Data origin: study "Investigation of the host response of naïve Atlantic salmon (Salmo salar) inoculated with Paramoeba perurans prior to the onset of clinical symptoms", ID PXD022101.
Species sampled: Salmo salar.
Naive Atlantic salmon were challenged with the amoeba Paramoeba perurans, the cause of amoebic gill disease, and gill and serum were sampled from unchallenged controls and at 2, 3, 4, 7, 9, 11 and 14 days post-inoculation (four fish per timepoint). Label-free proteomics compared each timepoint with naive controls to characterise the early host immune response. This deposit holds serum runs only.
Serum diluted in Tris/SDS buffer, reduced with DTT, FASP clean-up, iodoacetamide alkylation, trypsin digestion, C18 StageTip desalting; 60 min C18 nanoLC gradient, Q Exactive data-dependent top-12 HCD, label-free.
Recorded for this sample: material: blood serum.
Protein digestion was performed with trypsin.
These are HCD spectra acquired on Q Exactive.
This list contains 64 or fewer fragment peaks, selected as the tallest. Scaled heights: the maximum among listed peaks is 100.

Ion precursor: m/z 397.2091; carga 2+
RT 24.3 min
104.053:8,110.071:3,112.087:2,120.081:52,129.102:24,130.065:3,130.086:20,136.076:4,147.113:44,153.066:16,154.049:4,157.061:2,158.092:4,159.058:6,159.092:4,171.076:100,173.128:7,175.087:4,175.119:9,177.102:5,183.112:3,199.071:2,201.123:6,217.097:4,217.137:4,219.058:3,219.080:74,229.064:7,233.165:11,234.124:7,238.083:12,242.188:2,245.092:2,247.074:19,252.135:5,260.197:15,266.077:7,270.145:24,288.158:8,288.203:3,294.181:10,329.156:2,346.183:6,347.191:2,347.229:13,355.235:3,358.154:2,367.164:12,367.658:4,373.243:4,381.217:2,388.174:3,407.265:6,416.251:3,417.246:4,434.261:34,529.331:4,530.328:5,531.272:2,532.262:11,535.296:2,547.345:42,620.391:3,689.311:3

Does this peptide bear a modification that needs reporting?
No modification to report.

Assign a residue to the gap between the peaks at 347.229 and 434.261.
Gap: 87.032 | Match: serine (S) | Residue mass: 87.032

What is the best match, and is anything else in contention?
DMISSIK (confidence 99%)

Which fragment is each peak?
  104.053 immonium M
  129.102 y(1)-18
  130.086 y(1)-17
  147.113 y(1)
  219.080 a(2)
  229.064 b(2)-18
  242.188 y(2)-18
  247.074 b(2)
  260.197 y(2)
  270.145 ISS-18 internal
  288.158 ISS internal
  347.229 y(3)
  416.251 y(4)-18
  434.261 y(4)
  529.331 y(5)-18
  547.345 y(5)

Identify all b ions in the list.
b2.

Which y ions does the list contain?
y1, y2, y3, y4 and y5.

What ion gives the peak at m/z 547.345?
Assignment for m/z 547.345: y(5), i.e. the last 5 residues (ISSIK), charge 1+.